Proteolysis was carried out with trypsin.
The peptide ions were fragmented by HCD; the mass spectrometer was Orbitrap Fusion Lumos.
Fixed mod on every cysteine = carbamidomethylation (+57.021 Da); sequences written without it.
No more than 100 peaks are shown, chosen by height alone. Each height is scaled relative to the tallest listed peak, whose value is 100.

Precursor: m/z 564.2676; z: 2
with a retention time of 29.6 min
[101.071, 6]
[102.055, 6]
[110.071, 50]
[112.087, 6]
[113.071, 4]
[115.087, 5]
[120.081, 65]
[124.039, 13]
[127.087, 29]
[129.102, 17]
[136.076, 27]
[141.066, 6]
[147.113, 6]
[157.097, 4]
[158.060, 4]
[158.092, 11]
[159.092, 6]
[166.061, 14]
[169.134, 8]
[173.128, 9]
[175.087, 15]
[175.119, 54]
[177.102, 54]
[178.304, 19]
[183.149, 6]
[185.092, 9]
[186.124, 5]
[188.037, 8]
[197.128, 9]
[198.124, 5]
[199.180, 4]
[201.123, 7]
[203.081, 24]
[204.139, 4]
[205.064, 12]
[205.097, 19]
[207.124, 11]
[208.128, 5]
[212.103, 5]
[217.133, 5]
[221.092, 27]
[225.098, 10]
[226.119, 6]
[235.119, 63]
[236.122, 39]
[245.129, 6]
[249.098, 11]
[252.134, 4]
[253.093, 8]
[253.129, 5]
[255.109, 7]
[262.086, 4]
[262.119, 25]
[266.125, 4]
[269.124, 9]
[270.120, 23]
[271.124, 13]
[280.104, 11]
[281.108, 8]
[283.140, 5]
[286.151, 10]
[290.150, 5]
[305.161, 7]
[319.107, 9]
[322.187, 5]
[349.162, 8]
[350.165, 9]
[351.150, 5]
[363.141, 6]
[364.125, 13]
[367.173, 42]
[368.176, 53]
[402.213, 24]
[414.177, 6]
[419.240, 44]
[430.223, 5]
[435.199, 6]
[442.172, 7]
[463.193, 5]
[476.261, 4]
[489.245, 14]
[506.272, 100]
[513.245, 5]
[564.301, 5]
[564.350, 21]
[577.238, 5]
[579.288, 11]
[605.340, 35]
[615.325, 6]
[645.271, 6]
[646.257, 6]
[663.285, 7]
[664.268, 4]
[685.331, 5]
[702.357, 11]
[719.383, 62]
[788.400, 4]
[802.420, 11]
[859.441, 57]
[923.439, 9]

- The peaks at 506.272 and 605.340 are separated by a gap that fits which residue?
  The match is valine (V): gap 99.068, residue mass 99.068.

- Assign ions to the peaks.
  y(4): 506.27
immonium F: 120.08
y(6): 719.38
y(8)-CH4SO: 859.44
y(1): 175.12
a(2): 177.10
y(3): 419.24
y(5): 605.34
b(3): 262.12
y(3)-NH3: 402.21
b(2): 205.10
y(4)-NH3: 489.25
y(7)-CH4SO: 802.42
y(6)-NH3: 702.36
y(1)-NH3: 158.09
y(8): 923.44
int(GM(ox)N): 319.11
y(2)-NH3: 305.16
immonium R-NH3: 112.09
y(2): 322.19

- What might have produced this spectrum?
  GFGM(ox)NVSPFR (0.99)

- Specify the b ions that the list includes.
  b2 and b3.

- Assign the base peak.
  The peak at m/z 506.272 is the ion y(4), which here means the last 4 residues (SPFR), charge 1+.

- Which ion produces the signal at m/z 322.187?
  m/z 322.187 is y(2): the last 2 residues (FR), charge 1+.